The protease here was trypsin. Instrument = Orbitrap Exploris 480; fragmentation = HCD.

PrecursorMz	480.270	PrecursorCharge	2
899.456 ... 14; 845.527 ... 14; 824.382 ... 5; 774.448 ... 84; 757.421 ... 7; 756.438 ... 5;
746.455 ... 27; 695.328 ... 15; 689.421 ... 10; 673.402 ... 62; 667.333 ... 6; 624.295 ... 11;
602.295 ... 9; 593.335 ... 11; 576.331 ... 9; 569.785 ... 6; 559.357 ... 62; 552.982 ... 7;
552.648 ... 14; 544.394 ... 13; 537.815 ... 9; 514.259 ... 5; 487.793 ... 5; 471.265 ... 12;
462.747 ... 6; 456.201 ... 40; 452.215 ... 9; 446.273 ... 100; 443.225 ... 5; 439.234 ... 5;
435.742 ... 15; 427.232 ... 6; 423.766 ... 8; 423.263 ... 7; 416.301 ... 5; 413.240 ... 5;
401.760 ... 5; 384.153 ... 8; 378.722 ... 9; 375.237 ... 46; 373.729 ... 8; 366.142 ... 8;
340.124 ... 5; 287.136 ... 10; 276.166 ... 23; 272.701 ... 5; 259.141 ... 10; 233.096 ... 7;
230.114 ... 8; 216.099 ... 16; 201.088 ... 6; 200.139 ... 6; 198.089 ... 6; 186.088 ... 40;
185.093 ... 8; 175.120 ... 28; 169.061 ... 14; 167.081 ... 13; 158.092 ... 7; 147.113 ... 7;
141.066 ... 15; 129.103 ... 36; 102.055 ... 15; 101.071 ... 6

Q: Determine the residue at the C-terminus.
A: Arginine, i.e. R.

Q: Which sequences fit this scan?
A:
1) ANTNLAVTR (99%)

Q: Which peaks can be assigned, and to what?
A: 175.120 y(1), 276.166 y(2), 375.237 y(3), 446.273 y(4), 559.357 y(5), 673.402 y(6), 774.448 y(7), 186.088 b(2), 287.136 b(3), 514.259 b(5), 756.438 y(7)-H2O, 757.421 y(7)-NH3, 378.722 y(7)-H2O++, 435.742 y(8)-H2O++, 169.061 b(2)-NH3, 384.153 b(4)-NH3, 158.092 a(2), 259.141 a(3), 471.265 parent-H2O++, 198.089 NT-H2O internal, 216.099 NT internal, 443.225 NTNL internal
Likely interfering peptide: EMGRPAAETQVSDKIKR/4 at m/z 479.76, with 416.301 y(3), 544.394 y(4), 746.455 y(6), 845.527 y(7)